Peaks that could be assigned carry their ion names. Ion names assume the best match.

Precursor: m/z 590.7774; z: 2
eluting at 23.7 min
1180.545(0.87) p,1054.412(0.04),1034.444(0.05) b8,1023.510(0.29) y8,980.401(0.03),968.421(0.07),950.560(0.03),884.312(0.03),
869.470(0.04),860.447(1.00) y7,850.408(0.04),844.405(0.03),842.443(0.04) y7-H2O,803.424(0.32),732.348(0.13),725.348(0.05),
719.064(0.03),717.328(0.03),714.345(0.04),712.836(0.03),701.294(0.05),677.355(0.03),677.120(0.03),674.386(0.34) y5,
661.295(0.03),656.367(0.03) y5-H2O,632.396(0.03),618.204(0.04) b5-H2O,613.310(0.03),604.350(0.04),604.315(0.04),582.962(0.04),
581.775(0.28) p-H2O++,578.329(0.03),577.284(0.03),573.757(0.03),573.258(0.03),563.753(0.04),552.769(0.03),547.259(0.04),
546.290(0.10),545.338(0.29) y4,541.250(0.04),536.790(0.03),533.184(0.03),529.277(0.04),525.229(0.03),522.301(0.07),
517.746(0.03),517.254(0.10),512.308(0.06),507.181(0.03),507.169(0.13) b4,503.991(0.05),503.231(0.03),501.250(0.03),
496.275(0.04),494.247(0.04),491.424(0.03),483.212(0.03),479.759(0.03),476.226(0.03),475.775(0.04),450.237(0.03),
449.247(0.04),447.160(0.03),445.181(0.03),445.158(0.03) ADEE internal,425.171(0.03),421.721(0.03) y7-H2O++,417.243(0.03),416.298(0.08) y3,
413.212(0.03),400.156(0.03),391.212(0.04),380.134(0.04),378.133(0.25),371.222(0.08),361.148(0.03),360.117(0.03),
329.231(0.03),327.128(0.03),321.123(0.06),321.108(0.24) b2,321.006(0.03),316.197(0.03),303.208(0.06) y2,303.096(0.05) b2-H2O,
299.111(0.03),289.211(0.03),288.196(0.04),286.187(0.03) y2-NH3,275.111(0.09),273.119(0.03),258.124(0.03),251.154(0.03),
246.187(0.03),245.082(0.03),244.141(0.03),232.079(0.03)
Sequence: [Formyl]-EYADEELRK
ID confidence: 0.90
Molecular formula: C50H77N13O20
Bond coverage: 7 of 8
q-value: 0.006
Observed mass: 1179.540 Da
Order not shown by the fragments: A3-D4

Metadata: Recorded for this sample: extract: PBS wash with protease inhibitors. Peptides were generated by digestion with trypsin. The mass spectrometer was timsTOF Pro.